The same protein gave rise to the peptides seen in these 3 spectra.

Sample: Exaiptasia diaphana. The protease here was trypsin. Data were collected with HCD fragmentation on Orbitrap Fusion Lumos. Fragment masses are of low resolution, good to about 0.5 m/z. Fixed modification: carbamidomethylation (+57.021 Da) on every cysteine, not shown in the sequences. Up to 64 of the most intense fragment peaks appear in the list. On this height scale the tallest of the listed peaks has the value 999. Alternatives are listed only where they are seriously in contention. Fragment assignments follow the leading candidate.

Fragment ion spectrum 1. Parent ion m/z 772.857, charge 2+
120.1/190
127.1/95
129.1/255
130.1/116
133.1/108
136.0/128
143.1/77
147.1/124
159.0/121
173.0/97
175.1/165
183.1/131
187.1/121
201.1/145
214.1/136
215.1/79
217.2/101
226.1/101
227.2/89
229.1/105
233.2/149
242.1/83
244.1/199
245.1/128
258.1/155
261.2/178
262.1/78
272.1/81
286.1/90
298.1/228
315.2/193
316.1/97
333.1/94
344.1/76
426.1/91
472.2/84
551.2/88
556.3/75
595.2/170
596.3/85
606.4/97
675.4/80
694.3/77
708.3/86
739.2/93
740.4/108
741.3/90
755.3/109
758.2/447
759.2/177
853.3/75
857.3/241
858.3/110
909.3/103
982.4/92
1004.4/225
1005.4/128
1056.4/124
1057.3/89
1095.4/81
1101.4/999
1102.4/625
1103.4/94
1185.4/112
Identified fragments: 1101.4 -> y(8) | 1102.4 -> y(8) isotope | 758.2 -> y(5) | 857.3 -> y(6) | 298.1 -> b(3)-H2O | 1004.4 -> y(7) | 120.1 -> imm(F) | 759.2 -> y(5) isotope | 595.2 -> y(4) | 175.1 -> y(1) | 201.1 -> b(2) | 1005.4 -> y(7) isotope | 136.0 -> imm(Y) | 858.3 -> y(6) isotope | 173.0 -> a(2) | 426.1 -> b(4)-H2O | 286.1 -> y(2)-H2O | 551.2 -> y(8)²⁺ | 708.3 -> y(11)²⁺ | 596.3 -> y(4) isotope | 1095.4 -> b(9)-H2O
Sequence: EADQPFVYYQER
Certainty: confident, 99%

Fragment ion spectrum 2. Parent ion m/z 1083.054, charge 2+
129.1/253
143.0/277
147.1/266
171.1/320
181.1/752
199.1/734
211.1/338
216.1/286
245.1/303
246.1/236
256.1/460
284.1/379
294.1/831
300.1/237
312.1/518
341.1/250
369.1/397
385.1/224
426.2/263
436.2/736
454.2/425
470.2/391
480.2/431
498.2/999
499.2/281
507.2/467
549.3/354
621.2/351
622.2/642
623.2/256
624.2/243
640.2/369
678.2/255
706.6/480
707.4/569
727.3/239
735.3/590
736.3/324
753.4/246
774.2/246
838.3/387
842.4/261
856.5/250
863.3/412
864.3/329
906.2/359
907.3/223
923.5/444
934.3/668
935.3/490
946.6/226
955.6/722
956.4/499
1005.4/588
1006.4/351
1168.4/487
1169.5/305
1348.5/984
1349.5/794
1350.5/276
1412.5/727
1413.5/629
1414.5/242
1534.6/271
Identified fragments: 436.2 -> b(5)-H2O | 1412.5 -> y(12) | 955.6 -> y(17)²⁺ | 934.3 -> y(8) | 622.2 -> y(5) | 1413.5 -> y(12) isotope | 735.3 -> y(6) | 1005.4 -> y(9) | 935.3 -> y(8) isotope | 1168.4 -> y(10) | 507.2 -> y(4) | 256.1 -> b(3) | 454.2 -> b(5) | 863.3 -> y(7) | 549.3 -> b(6)-H2O | 1006.4 -> y(9) isotope | 736.3 -> y(6) isotope | 1169.5 -> y(10) isotope | 143.0 -> b(2) | 147.1 -> y(1) | 426.2 -> a(5) | 623.2 -> y(5) isotope | 129.1 -> y(1)-H2O | 856.5 -> y(15)²⁺ | 753.4 -> b(8) | 246.1 -> y(2) | 946.6 -> y(17)-H2O²⁺
Sequence: AALPTIGEPM(ox)YAAQLDNFVK
Certainty: confident, 99%

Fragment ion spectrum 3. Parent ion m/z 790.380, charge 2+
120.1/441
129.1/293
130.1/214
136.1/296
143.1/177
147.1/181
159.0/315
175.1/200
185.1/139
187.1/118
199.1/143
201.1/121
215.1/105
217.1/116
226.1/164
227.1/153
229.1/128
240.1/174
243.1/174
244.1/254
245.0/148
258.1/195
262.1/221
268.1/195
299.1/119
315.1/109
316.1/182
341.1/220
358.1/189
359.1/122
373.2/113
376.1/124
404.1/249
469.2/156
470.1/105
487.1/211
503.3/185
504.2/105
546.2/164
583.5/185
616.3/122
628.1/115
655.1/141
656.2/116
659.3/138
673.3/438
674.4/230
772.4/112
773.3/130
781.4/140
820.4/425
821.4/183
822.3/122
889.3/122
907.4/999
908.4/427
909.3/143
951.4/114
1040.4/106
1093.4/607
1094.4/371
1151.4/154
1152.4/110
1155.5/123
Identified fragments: 907.4 -> y(9) | 1093.4 -> y(10) | 120.1 -> imm(F) | 673.3 -> y(7) | 908.4 -> y(9) isotope | 820.4 -> y(8) | 1094.4 -> y(10) isotope | 159.0 -> imm(W) | 404.1 -> y(4) | 674.4 -> y(7) isotope | 341.1 -> b(3)-H2O | 487.1 -> b(4) | 175.1 -> y(1) | 503.3 -> y(5) | 821.4 -> y(8) isotope | 469.2 -> b(4)-H2O | 655.1 -> b(5)-H2O | 781.4 -> precursor-H2O²⁺ | 229.1 -> y(2)-NH3 | 616.3 -> y(6) | 889.3 -> b(7)-H2O | 299.1 -> y(3)-H2O | 217.1 -> a(2)
Sequence: EDNQWSFGLVSAAR
Certainty: confident, 99%

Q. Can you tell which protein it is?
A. Talin (A0A913YQ65).